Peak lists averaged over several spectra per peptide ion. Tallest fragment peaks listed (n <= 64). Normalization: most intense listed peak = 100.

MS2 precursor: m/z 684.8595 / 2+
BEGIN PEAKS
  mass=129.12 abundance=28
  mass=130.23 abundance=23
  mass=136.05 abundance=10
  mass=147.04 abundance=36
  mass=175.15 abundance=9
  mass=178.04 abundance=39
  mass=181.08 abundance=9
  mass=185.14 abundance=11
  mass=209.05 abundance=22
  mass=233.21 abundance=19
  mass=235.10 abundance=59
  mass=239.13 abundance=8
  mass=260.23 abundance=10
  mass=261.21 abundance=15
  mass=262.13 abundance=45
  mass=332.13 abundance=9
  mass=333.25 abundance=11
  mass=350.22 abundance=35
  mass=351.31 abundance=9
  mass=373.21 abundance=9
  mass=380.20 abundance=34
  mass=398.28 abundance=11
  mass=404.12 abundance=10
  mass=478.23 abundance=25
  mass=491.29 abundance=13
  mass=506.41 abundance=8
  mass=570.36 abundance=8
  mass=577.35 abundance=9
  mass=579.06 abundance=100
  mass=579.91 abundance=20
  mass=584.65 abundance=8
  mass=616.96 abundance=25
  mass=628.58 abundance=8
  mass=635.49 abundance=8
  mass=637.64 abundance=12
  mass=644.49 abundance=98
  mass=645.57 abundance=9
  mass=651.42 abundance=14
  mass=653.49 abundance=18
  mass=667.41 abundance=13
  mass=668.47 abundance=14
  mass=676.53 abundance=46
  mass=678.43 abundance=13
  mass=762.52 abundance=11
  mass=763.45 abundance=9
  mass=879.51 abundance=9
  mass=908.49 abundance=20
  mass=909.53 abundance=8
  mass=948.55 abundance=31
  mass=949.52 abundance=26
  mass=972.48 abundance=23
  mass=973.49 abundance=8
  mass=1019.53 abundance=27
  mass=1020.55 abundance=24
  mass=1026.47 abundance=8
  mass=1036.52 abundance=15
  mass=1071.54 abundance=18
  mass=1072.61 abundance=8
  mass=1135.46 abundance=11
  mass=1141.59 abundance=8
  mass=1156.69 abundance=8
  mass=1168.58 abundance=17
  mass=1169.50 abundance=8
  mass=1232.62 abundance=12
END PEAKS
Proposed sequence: LVHAGESALSAADK
Confidence: very strong
Mods: none; Monoisotopic mass: 1367.7045 Da; Share of listed intensity explained: 35%; Cleavages seen: 11 of 13
Marked peaks:
579.06: y12(2+)
262.13: y2
147.04: y1
350.22: b3
948.55: y10
129.12: y1-18
1019.53: y11
478.23: b5
1036.52: b11
491.29: y5
185.14: a2
762.52: y8
333.25: y3
404.12: y4
332.13: b3-18
351.31: b3+i
628.58: y13(2+)
1156.69: y12

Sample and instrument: Biological source: Zea mays. The data were collected using HCD fragmentation. The fragment scans are low resolution (about ±0.5 m/z).